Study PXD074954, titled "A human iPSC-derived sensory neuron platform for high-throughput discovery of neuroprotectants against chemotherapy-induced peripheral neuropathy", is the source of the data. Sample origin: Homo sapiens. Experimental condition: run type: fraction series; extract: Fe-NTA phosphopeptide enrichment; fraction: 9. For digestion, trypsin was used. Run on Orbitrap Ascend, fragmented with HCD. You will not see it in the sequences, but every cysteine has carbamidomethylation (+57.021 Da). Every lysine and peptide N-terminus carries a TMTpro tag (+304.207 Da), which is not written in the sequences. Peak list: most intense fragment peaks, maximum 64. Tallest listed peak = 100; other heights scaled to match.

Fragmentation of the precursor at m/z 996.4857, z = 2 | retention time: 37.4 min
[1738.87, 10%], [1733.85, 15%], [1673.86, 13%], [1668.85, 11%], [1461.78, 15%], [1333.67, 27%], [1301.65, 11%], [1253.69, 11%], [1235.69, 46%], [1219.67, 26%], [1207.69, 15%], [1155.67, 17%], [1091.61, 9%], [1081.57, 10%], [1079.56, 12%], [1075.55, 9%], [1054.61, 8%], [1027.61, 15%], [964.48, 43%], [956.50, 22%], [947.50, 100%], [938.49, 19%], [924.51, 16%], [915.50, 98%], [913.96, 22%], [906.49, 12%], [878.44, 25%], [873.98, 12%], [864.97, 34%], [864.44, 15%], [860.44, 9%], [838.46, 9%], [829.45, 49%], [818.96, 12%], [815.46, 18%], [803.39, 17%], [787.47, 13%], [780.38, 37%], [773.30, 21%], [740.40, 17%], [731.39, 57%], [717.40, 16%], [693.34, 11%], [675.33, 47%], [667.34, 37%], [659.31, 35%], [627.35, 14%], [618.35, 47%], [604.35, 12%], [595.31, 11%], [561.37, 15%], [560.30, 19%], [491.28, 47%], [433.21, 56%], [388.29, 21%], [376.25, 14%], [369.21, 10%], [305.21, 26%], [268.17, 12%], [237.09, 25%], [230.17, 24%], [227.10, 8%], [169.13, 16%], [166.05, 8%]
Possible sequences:
1. ADS[+79.9663]DGAKPEPVAM[+15.9949] (99%)
Chemical formula: C69[13C]14H137N16[15N]4O31PS | Calculated mass: 1990.9568 Da | Precursor mass error: +0.0 ppm | Matched intensity: 66% | Backbone bonds with an ion: 8 of 12 | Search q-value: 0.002 | Protein: Hepatoma-derived growth factor-related protein 2 (HDGFL2, Q7Z4V5) | Neutral mass: 1990.957 Da | Termini: one end was not made by the enzyme | Residues whose order the peaks leave open: S3-D4, G5-A6, P8-E9, P10-V11
Fragment ions:
- 166.05: y1
- 227.10: int(PE)
- 237.09: y2
- 268.17: int(PVA)
- 305.21: cleaved tag
- 369.21: y4-64
- 376.25: b1
- 433.21: y4
- 491.28: b2
- 560.30: b3-98
- 561.37: int(GAK)
- 595.31: y6-64
- 618.35: b7-98^2
- 659.31: y6
- 667.34: b7^2
- 675.33: b4-98
- 731.39: b9-98^2
- 773.30: b4
- 780.38: b9^2
- 803.39: b6-98
- 829.45: b11-98^2
- 864.97: b12-98^2
- 878.44: b11^2
- 913.96: b12^2
- 947.50: precursor-98^2
- 964.48: precursor-64^2
- 1027.61: y7-64
- 1091.61: y7
- 1155.67: y9-64
- 1219.67: y9
- 1235.69: b7-98
- 1333.67: b7
- 1461.78: b9-98